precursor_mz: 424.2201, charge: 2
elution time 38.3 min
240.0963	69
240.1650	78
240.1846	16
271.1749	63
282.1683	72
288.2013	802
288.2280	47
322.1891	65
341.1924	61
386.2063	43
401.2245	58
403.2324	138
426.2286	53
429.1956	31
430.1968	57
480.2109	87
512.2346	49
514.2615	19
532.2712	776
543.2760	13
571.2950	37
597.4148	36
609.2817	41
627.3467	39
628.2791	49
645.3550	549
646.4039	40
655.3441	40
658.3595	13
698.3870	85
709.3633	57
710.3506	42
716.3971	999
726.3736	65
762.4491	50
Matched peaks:
* 288.2013 = y2 +LR
* 403.2324 = y3 +D
* 532.2712 = y4 +E
* 645.3550 = y5 +I
* 716.3971 = y6 +A
* 271.1749 = y2-NH3
* 386.2063 = y3-NH3
* 514.2615 = y4-H2O
* 627.3467 = y5-H2O
* 698.3870 = y6-H2O
* 429.1956 = internal-AIED
Interpretation: MAIEDLR
Conf.: high
Close rivals: none
Modifications: none; Molecular formula: C35H62N10O12S; Error: -1.5 ppm; Intensity explained: 75%; Protein: DNA gyrase subunit A (gyrA, A0A1J7BSC7)

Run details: organism=Flavobacterium johnsoniae. Conditions of this sample: medium: CYE medium. Digestion protease: trypsin. Tandem mass spectra were obtained on timsTOF Pro.